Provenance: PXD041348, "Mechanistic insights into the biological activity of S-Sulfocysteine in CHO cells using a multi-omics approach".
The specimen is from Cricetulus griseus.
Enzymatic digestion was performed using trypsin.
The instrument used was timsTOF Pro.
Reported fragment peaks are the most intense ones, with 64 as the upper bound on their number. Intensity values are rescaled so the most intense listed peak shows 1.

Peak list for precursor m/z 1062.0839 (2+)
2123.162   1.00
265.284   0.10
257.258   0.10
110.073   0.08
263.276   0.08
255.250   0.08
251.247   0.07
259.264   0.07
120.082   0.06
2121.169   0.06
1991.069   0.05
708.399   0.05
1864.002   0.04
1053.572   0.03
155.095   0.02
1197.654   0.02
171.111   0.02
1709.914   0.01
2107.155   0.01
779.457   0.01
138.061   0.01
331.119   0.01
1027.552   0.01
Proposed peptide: [TMTpro]-FLNSGGFIGFAPTIHQI, probability 90%
Molecular formula: C95[13C]7H152N22[15N]2O25; Mass error: -0.2 ppm; Precursor neutral mass: 2122.153 Da; Order taken from the database: F1-F7, I8-G9, F10-A11, P12-H15, Q16-I17
Peak identities: {"y_6+": 708.399, "b_7+": 1027.552, "b_9+": 1197.654, "b_15+": 1864.002, "b_14-NH3+": 1709.914, "p-NH3++": 1053.572, "p+": 2123.162, "Imm-H": 110.073, "Imm-F": 120.082}